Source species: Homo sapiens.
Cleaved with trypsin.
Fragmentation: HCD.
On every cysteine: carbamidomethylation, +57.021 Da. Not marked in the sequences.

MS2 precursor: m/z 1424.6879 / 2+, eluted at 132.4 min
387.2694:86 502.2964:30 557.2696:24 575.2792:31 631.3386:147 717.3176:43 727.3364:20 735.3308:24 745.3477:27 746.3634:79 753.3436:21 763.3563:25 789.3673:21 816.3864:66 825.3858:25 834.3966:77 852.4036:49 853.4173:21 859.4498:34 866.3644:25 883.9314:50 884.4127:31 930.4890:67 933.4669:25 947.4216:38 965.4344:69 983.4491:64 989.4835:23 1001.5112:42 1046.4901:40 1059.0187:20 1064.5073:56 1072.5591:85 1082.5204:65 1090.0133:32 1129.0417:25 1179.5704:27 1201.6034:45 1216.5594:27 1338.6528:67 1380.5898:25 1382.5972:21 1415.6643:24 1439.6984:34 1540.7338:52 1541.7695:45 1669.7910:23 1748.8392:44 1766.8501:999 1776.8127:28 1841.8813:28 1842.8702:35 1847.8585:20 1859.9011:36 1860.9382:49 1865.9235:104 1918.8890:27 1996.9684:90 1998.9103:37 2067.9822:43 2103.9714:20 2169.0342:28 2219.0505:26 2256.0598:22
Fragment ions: {"y3+": 387.2694, "y4+": 502.2964, "b6-H2O+": 575.2792, "y5+": 631.3386, "y6+": 746.3634, "b8-H2O+": 763.3563, "b9-H2O+": 834.3966, "b9+": 852.4036, "y7+": 859.4498, "y16++": 883.9314, "y8+": 930.4890, "y17++": 933.4669, "b10-H2O+": 965.4344, "b10+": 983.4491, "y9+": 1001.5112, "b11-H2O+": 1064.5073, "y10+": 1072.5591, "b11+": 1082.5204, "b12+": 1179.5704, "y11+": 1201.6034, "y12+": 1338.6528, "p-H2O++": 1415.6643, "y13+": 1439.6984, "y14+": 1540.7338, "y15+": 1669.7910, "y16-H2O+": 1748.8392, "y16+": 1766.8501, "b17+": 1776.8127, "b18+": 1847.8585, "y17+": 1865.9235, "b19+": 1918.8890, "y18+": 1996.9684, "y19+": 2067.9822, "y20+": 2169.0342, "y21+": 2256.0598}
Putative peptide: VSASFTSTAMVPETTHEAAAIDEDVLR
Probability correct: 99%
Could also be: -
Formula: C121H194N32O45S; Precursor error: +0.6 ppm; Cleavages seen: 19 of 26; Source protein: RING-type E3 ubiquitin-protein ligase PPIL2 (PPIL2, Q13356); Location: 246-272; Neutral mass: 2847.361 Da